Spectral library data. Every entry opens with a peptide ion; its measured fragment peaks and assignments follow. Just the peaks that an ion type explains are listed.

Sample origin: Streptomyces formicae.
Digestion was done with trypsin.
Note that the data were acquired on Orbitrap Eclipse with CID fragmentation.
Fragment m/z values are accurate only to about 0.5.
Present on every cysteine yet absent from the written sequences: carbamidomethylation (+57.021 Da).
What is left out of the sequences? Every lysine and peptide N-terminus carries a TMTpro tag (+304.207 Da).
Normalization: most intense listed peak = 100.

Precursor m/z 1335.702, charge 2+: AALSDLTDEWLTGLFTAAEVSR
447.29 24 b2
560.41 25 b3
733.44 28 y7
762.43 63 b5
763.49 29 b5 iso1
875.62 21 b6
880.45 43 y8
881.42 22 y8 iso1
976.55 19 b7
993.61 18 y9
1050.59 37 y10
1091.57 100 b8
1092.56 56 b8 iso1
1151.62 49 y11
1220.68 48 b9
1221.68 41 b9 iso1
1264.72 52 y12
1265.69 40 y12 iso1
1406.64 31 b10
1450.77 36 y13
1519.82 34 b11
1562.76 17 y14-NH3
1579.78 56 y14
1909.03 22 y17
Est. probability: 99%

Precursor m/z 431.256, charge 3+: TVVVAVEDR
259.62 10 y4^2+
290.15 7 y2
295.11 23 y5^2+
302.67 12 b3^2+
344.68 45 y6^2+
352.30 88 b4^2+
387.75 100 b5^2+
394.16 7 y7^2+
419.18 57 y3
420.19 8 y3 iso1
437.30 12 b6^2+
501.81 7 b7^2+
505.30 17 b2
518.12 86 y4
519.22 12 y4 iso1
589.29 47 y5
590.28 12 y5 iso1
604.38 57 b3
605.36 12 b3 iso1
688.43 17 y6
703.44 19 b4
704.43 6 b4 iso1
774.51 11 b5
Est. probability: 99%

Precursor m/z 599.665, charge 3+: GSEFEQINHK
294.72 41 y2^2+
351.80 30 y3^2+
427.71 32 b5^2+
451.33 81 y1
472.23 18 y5^2+
578.35 79 b3
588.38 87 y2
593.94 100 parent-H2O^3+
673.77 35 b9^2+
702.49 57 y3
725.39 31 b4
854.41 50 b5
982.48 48 b6
1095.60 24 b7
1209.62 26 b8
Est. probability: 99%

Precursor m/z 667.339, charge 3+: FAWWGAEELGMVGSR
262.12 16 y2
319.17 36 y3
418.20 38 y4
476.74 11 b5^2+
512.26 24 b6^2+
549.23 31 y5
576.75 30 b7^2+
606.33 100 y6
607.32 17 y6 iso1
641.35 57 b8^2+
697.84 38 b9^2+
709.40 20 b3
719.36 25 y7
726.33 74 b10^2+
774.94 42 y14^2+
791.86 54 b11^2+
841.35 71 b12^2+
848.39 14 y8
869.89 39 b13^2+
895.50 21 b4
1023.52 18 b6
Est. probability: 99%

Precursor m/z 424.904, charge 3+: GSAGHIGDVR
175.05 5 y1
274.13 56 y2
357.68 24 b5^2+
414.18 11 b6^2+
442.70 2 b7^2+
446.22 11 y4
447.18 1 y4 iso1
491.24 3 b8-H2O^2+
500.26 100 b8^2+
559.26 12 y5
560.39 1 y5 iso1
577.31 5 b4
714.35 2 b5
Est. probability: 99%